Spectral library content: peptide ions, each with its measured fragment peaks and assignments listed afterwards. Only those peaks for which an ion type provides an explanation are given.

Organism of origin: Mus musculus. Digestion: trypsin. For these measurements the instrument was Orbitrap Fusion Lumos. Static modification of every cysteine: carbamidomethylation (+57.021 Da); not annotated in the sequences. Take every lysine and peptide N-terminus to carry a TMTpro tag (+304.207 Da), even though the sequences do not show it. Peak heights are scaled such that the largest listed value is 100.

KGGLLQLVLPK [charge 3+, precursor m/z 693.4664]
305.214 = 31 (intact tag) / 451.319 = 54 (y1) / 548.372 = 100 (y2) / 661.455 = 16 (y3) / 737.514 = 6 (b1)
936.646 = 13 (a4) / 964.641 = 25 (b4) / 1049.730 = 8 (a5) / 1077.726 = 29 (b5) / 1177.789 = 17 (a6)
1205.784 = 85 (b6) / 1290.874 = 7 (a7) / 1318.867 = 44 (b7) / 1417.934 = 17 (b8)
Confidence: 99%

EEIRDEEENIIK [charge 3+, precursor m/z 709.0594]
305.214 = 63 (intact tag) / 434.256 = 22 (b1) / 451.319 = 87 (y1) / 563.300 = 38 (b2) / 564.404 = 35 (y2)
667.824 = 13 (b8++) / 676.383 = 12 (b3) / 815.457 = 9 (b4-NH3) / 930.487 = 15 (b5-NH3) / 947.510 = 21 (b5)
1448.678 = 100 (b9) / 2125.169 = 32 (parent)
Confidence: 99%

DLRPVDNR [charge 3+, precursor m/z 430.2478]
112.087 = 8 (Imm-R-NH3) / 158.092 = 7 (y1-NH3) / 169.133 = 9 (int. PV-CO) / 175.119 = 22 (y1) / 197.128 = 5 (int. PV)
270.192 = 12 (int. LR) / 272.135 = 31 (y2-NH3) / 289.162 = 100 (y2) / 305.214 = 9 (intact tag) / 312.155 = 10 (int. PVD)
387.162 = 4 (y3-NH3) / 404.189 = 7 (y3) / 420.241 = 49 (b1) / 466.313 = 3 (int. LRPV) / 503.256 = 7 (y4)
533.325 = 3 (b2) / 582.299 = 3 (y5-H2O) / 583.282 = 10 (y5-NH3) / 600.309 = 62 (y5) / 672.399 = 4 (b3-NH3)
689.426 = 4 (b3) / 739.383 = 5 (y6-NH3) / 852.467 = 7 (y7-NH3) / 869.494 = 39 (y7) / 1000.574 = 5 (b6)
Confidence: 99%

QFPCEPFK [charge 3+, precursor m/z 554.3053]
120.081 = 27 (Imm-F) / 217.133 = 12 (int. FP-CO) / 230.095 = 9 (int. PC-CO) / 245.128 = 3 (int. FP) / 258.090 = 11 (int. PC)
290.080 = 7 (int. CE) / 305.214 = 15 (intact tag) / 387.133 = 10 (int. PCE) / 405.278 = 12 (a1) / 433.272 = 97 (b1)
451.319 = 70 (y1) / 552.346 = 26 (a2) / 563.314 = 3 (b2-NH3) / 580.341 = 100 (b2) / 598.388 = 46 (y2)
695.440 = 63 (y3) / 806.472 = 5 (y4-H2O) / 809.428 = 6 (a4) / 837.422 = 9 (b4) / 938.470 = 4 (a5)
966.465 = 7 (b5)
Confidence: 99%

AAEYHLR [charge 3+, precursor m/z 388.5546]
110.071 = 75 (Imm-H) / 112.087 = 3 (Imm-R-NH3) / 136.076 = 76 (Imm-Y) / 157.108 = 3 (y1-H2O) / 158.092 = 12 (y1-NH3)
175.119 = 78 (y1) / 213.134 = 29 (y3++) / 223.155 = 15 (int. HL-CO) / 251.150 = 18 (int. HL) / 271.176 = 13 (y2-NH3)
273.134 = 6 (int. YH-CO) / 288.203 = 56 (y2) / 301.129 = 24 (int. YH) / 305.214 = 94 (intact tag) / 348.256 = 28 (a1)
376.251 = 100 (b1) / 408.235 = 15 (y3-NH3) / 412.161 = 9 (int. EYH-H2O) / 419.293 = 11 (a2) / 425.262 = 48 (y3)
430.172 = 6 (int. EYH) / 447.288 = 62 (b2) / 501.208 = 4 (int. AEYH) / 548.336 = 15 (a3) / 571.298 = 6 (y4-NH3)
576.331 = 31 (b3) / 588.325 = 35 (y4) / 699.355 = 7 (y5-H2O) / 717.366 = 10 (y5) / 788.404 = 20 (y6)
Confidence: 99%